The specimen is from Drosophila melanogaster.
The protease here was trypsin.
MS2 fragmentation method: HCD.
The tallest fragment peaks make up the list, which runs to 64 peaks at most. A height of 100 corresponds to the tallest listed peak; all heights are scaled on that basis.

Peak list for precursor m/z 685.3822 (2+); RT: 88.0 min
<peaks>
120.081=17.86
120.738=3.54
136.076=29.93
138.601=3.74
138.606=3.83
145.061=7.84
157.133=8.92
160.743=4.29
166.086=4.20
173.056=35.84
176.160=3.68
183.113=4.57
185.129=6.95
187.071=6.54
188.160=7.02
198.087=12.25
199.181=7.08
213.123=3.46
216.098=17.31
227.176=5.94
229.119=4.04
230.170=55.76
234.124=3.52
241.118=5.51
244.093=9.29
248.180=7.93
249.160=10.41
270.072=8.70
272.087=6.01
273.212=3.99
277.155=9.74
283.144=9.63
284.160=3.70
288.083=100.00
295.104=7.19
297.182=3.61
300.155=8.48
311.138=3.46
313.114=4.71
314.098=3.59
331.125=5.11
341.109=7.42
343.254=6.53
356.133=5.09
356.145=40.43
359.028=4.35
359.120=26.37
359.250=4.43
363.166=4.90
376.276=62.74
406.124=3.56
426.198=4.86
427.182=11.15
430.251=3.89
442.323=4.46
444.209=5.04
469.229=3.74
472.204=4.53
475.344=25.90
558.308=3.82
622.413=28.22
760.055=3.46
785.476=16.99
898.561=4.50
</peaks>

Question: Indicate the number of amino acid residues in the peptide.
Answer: Residue count: 10.

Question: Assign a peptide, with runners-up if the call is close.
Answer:
1) DGDALLYFVK(tmt) | near certain, 99%

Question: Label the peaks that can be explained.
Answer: 288.083 = b3 | 376.276 = y1 | 230.170 = intact tag | 173.056 = b2 | 136.076 = imm(Y) | 622.413 = y3 | 359.120 = b4 | 475.344 = y2 | 120.081 = imm(F) | 785.476 = y4 | 249.160 = int LY-CO | 277.155 = int LY | 283.144 = int YF-CO | 244.093 = int GDA | 157.133 = int AL-CO | 270.072 = b3-H2O | 300.155 = int DAL | 145.061 = a2 | 341.109 = b4-H2O | 199.181 = int LL-CO | 185.129 = int AL | 187.071 = int DA | 227.176 = int LL | 331.125 = a4 | 444.209 = a5 | 472.204 = b5 | 898.561 = y5 | 359.250 = y1-NH3 | 311.138 = int YF